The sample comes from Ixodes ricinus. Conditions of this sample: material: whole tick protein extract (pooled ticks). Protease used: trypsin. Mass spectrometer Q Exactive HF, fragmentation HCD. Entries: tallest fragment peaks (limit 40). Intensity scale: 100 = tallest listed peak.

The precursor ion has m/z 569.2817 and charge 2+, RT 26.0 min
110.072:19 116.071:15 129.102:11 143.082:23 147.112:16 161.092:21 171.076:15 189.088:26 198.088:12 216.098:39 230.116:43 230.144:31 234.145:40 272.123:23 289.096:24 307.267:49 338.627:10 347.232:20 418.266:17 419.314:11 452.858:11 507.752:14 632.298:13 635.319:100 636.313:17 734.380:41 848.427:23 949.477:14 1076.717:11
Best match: STTNVGC[Carbamidomethyl]AISK (secure)
Calculated mass: 1136.5496 Da
Precursor mass error: -0.6 ppm
Intensity explained: 62%
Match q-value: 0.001
Peaks accounted for: 129.102 y1-H2O, 147.112 y1, 161.092 a2, 171.076 b2-H2O, 189.088 b2, 198.088 internal TN-H2O, 216.098 internal TN, 234.145 y2, 272.123 b3-H2O, 289.096 internal GC[Carbamidomethyl]A, 347.232 y3, 418.266 y4, 635.319 y6, 734.380 y7, 848.427 y8, 949.477 y9